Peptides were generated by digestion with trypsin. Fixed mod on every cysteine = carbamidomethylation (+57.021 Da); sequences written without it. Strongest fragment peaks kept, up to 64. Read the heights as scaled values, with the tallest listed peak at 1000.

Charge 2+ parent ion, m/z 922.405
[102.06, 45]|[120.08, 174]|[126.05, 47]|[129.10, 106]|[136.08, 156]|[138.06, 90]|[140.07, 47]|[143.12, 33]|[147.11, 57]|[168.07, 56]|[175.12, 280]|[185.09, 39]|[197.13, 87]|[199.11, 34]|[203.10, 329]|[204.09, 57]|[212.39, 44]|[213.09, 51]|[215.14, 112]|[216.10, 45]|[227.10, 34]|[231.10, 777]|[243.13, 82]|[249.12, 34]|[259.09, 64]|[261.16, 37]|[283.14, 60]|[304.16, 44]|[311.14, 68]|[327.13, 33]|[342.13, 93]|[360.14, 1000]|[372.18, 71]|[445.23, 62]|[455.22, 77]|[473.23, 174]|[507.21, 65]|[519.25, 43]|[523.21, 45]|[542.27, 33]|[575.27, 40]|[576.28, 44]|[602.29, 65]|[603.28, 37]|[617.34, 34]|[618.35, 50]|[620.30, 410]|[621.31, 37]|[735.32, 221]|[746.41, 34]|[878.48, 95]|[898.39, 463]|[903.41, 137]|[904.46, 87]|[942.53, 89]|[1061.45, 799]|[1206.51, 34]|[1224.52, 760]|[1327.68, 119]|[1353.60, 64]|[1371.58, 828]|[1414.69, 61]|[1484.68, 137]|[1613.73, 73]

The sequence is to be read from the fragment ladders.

The precursor sits at m/z 922.405 with charge 2+, so the neutral mass is 1842.795 Da.

The y ions, taken from the C-terminus, build up from water plus a proton (19.018):
y1 175.12: +156.10 = R
y2 304.16: +129.04 = E
y4 519.25: +215.09 = a mass that would fit N + T, or Q + S
y6 735.32: +216.07 = a mass that would fit D + T, or E + S
y7 898.39: +163.07 = Y
y8 1061.45: +163.06 = Y
y10 1371.58: +310.13 = a mass that would fit F + Y
y11 1484.68: +113.10 = L/I
y12 1613.73: +129.05 = E
Last y ion to whole peptide (MH+): 230.07 = a mass that would fit D + D, or E + T

b series | from N-terminus | start H+ (1.007):
b2 231.10: +230.09 = a mass that would fit E + T, or M + V
b3 360.14: +129.04 = E
b4 473.23: +113.09 = L/I
b5 620.30: +147.07 = F
b(n) 1224.52: +604.22 = a gap, not read here

Across the two ladders, b 620.30 to the complement of y 1061.45: 163.06 = Y
Across the two ladders, b 1224.52 to the complement of y 735.32: 115.03 = D
Across the two ladders, b 1224.52 to the complement of y 519.25: 101.04 = T

These steps get as far as {230.09}ELFYYYDT{215.09}ER, leaving the gaps open. L = Leu or Ile.

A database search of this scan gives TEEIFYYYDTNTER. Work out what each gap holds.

Gap 230.09 -> TE (230.090)
Gap 215.09 -> NT (215.091)
The peptide's calculated mass is 1842.795 Da.

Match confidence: 99%
Peaks accounted for: 102.06 imm(E); 120.08 imm(F); 136.08 imm(Y); 175.12 y1; 203.10 a2; 213.09 b2-H2O; 215.14 internal EI-CO; 216.10 internal TN; 231.10 b2; 243.13 internal EI; 259.09 internal EE; 261.16 internal IF; 283.14 internal FY-CO; 304.16 y2; 311.14 internal FY; 327.13 internal YY; 342.13 b3-H2O; 360.14 b3; 445.23 a4; 455.22 b4-H2O; 473.23 b4; 519.25 y4; 602.29 b5-H2O; 603.28 y5-NH3; 620.30 b5; 735.32 y6; 898.39 y7; 1061.45 y8; 1206.51 b9-H2O; 1224.52 b9; 1371.58 y10; 1484.68 y11; 1613.73 y12